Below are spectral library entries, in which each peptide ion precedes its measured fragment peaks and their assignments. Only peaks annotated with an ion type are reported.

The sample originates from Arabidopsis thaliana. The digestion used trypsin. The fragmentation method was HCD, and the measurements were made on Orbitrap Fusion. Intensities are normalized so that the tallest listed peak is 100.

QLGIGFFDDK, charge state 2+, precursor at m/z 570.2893
84.045 : 12 Q-NH3 immonium,
84.081 : 12 K-NH3 immonium,
86.097 : 82 L/I immonium,
101.072 : 10 a1,
120.082 : 27 F immonium,
129.104 : 21 y1-H2O,
130.087 : 9 y1-NH3,
143.120 : 43 int. LG-CO,
147.114 : 11 y1,
171.115 : 8 int. LG,
214.158 : 38 a2,
224.142 : 16 b2-H2O,
225.126 : 14 b2-NH3,
242.153 : 14 b2,
262.144 : 43 y2,
281.164 : 7 b3-H2O,
299.176 : 8 b3,
377.174 : 20 y3,
452.260 : 6 b5-NH3,
524.245 : 33 y4,
561.294 : 52 p-H2O++,
598.344 : 10 b6-H2O,
671.313 : 20 y5,
728.336 : 100 y6,
841.426 : 10 y7,
860.444 : 13 b8-H2O,
898.445 : 55 y8,
1011.523 : 7 y9
Match probability: 99%

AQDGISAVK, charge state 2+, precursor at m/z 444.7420
84.044 : 17 Q-NH3 immonium,
84.080 : 21 K-NH3 immonium,
86.096 : 45 L/I immonium,
129.102 : 25 y1-H2O,
130.086 : 19 y1-NH3,
147.113 : 45 y1,
172.107 : 8 a2,
183.076 : 70 b2-NH3,
200.103 : 54 b2,
240.135 : 7 int. GIS-H2O,
246.181 : 32 y2,
258.144 : 12 int. GIS,
286.140 : 11 int. DGI,
315.130 : 9 b3,
317.218 : 20 y3,
329.182 : 7 int. GISA,
373.174 : 15 int. DGIS,
400.220 : 28 y8-H2O++,
404.250 : 65 y4,
574.357 : 50 y6,
689.382 : 100 y7,
800.415 : 38 y8-NH3
Match probability: 99%

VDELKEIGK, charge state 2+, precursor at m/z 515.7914
84.044 : 20 E-H2O immonium,
84.081 : 39 K-NH3 immonium,
86.096 : 100 L/I immonium,
102.055 : 22 E immonium,
129.102 : 40 y1-H2O,
130.085 : 18 y1-NH3,
147.114 : 21 y1,
186.124 : 15 y2-H2O,
187.107 : 36 a2,
204.134 : 35 y2,
215.103 : 51 b2,
243.134 : 16 int. EL,
317.218 : 27 y3,
344.143 : 25 b3,
371.229 : 18 int. ELK,
399.741 : 58 y7-H2O++,
428.252 : 22 y4-H2O,
446.259 : 24 y4,
466.259 : 67 y8++,
574.355 : 37 y5,
687.439 : 35 y6,
714.368 : 21 b6,
816.486 : 31 y7,
931.508 : 51 y8
Match probability: 99%

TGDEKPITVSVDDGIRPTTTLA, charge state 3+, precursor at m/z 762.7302
187.144 : 17 int. IT-CO,
203.139 : 27 y2,
215.139 : 20 int. IT,
274.103 : 23 b3,
403.147 : 60 b4,
505.760 : 19 b10-H2O++,
531.245 : 22 b5,
603.334 : 12 y6,
741.376 : 15 b7,
759.426 : 22 y7,
824.418 : 22 b8-H2O,
842.431 : 49 b8,
941.492 : 36 b9,
983.002 : 18 b19-H2O++,
1010.508 : 23 b10-H2O,
1028.537 : 28 b10,
1033.526 : 56 b20-H2O++,
1034.027 : 100 b20-NH3++,
1042.527 : 30 b20++,
1043.030 : 43 b20++ iso1,
1159.608 : 31 y11
Match probability: 99%